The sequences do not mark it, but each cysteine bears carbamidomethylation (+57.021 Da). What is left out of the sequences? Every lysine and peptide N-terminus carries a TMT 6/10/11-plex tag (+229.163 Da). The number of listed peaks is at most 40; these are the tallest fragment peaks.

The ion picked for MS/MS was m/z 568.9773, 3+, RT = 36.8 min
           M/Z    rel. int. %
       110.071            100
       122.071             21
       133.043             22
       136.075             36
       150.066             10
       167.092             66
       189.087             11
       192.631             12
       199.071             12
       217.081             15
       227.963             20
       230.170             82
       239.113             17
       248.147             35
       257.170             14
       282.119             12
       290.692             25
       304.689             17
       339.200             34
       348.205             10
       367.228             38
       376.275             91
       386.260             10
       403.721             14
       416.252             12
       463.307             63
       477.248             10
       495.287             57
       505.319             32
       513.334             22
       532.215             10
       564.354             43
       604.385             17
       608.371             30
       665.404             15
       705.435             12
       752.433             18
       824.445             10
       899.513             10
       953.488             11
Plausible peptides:
- HQLSEESTTSK | 0.99
Modified residues: only the fixed ones | Chemical formula: C66[13C]8H123N17[15N]2O26 | Calculated monoisotopic mass: 1703.9096 Da | Cleavages seen: 10 of 10 | Precursor neutral mass: 1703.910 Da
Fragment matches: 110.071 is H immonium, 189.087 is internal-ST, 199.071 is internal-SE-H2O, 217.081 is internal-SE, 230.170 is tag ion, 248.147 is b2++, 304.689 is b3++, 339.200 is b4-H2O++, 348.205 is b4++, 367.228 is b1+, 376.275 is y1+, 403.721 is b5-H2O++, 463.307 is y2+, 477.248 is b6++, 495.287 is b2+, 564.354 is y3+, 608.371 is b3+, 665.404 is y4+, 752.433 is y5+, 824.445 is b5+, 953.488 is b6+

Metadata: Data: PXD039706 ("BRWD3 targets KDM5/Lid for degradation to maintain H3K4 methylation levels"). The sample analysed here came from Drosophila melanogaster. The sample: material: embryos; time: 18-24 h after egg laying; extract: anti-HA immunoprecipitation; mixed conditions: BRWD3-HA IP and Oregon-R control IP, 3 replicates each. Proteins were cut into peptides with trypsin. Instrument and fragmentation method: Orbitrap Fusion, HCD.